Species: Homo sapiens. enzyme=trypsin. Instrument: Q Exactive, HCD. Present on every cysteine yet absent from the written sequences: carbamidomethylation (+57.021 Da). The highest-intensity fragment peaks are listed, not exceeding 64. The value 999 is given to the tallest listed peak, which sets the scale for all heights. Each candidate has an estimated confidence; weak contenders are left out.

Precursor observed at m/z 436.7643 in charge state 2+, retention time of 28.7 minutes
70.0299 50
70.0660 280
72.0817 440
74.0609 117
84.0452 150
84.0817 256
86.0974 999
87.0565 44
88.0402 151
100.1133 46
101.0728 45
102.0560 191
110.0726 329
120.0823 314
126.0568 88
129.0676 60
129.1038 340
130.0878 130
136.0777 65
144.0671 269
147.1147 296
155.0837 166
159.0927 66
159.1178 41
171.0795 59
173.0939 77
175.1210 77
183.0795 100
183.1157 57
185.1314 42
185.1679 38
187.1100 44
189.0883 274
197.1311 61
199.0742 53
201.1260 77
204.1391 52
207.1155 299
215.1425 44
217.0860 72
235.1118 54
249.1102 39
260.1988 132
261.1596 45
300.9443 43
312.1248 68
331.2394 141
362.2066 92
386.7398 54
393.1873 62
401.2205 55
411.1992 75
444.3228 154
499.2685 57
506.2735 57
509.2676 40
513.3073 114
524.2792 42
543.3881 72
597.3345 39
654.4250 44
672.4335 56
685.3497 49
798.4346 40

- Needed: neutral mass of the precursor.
  871.514 Da, found by subtracting 1.00728 from the m/z and multiplying the difference by 2.

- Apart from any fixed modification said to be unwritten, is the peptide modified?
  No, nothing to report.

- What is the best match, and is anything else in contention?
  EAEVLALK
Confidence: 0.99

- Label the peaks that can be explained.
  72.0817: Imm-V, 84.0452: Imm-E-H2O, 84.0817: Imm-K-NH3, 86.0974: Imm-L/I, 102.0560: a1, 129.1038: y1-H2O, 130.0878: y1-NH3, 147.1147: y1, 173.0939: a2, 183.0795: b2-H2O, 260.1988: y2, 312.1248: b3-H2O, 331.2394: y3, 411.1992: b4-H2O, 444.3228: y4, 524.2792: b5-H2O, 543.3881: y5, 654.4250: y6-H2O, 672.4335: y6

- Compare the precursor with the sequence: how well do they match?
  Calculated m/z 436.7580 implies an error of +14.4 ppm.

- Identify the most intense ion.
  m/z 86.0974: Imm-L/I, the immonium ion of leucine or isoleucine.

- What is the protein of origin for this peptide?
  Merlin (NF2, P35240), residues 432 to 439.